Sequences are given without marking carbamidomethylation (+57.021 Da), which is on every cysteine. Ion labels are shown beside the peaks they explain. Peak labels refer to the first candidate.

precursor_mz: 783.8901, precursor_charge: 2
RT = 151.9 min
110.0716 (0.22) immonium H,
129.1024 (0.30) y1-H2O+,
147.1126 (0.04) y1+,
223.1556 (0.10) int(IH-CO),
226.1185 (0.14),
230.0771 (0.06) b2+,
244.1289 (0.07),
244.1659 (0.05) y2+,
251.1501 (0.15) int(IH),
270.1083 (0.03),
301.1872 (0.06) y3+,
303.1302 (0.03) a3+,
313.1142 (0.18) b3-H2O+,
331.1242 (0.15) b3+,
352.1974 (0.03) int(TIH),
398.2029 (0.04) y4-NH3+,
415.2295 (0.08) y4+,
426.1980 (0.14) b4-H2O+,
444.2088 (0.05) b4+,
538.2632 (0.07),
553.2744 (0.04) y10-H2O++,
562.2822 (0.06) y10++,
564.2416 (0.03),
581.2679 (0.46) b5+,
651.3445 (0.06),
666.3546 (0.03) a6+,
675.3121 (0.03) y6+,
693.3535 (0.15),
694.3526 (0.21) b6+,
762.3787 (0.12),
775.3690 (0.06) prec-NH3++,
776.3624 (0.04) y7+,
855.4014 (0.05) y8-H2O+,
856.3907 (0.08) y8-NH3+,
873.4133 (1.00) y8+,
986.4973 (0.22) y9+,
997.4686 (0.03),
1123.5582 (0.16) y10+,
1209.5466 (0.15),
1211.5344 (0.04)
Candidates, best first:
* [Carbamyl]-GETIHIPTMENGPK (probable)
Modified residues: carbamylation on the N-terminus
Formula: C66H107N19O23S
Calculated monoisotopic mass: 1565.7508 Da
Error: +9.5 ppm
Share of listed intensity explained: 82%
Cleavages seen: 11 of 13
Protein: Branched-chain-amino-acid aminotransferase, cytosolic (BCAT1, P54687)
Residues: 347-360
Organism: Homo sapiens
Stretches of unproven order: G1-E2, M9-E10

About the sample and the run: The specimen is from Homo sapiens. The sample: material: cell line; strain: KURAMOCHI. Cleavage enzyme: trypsin. Fragmentation used: HCD.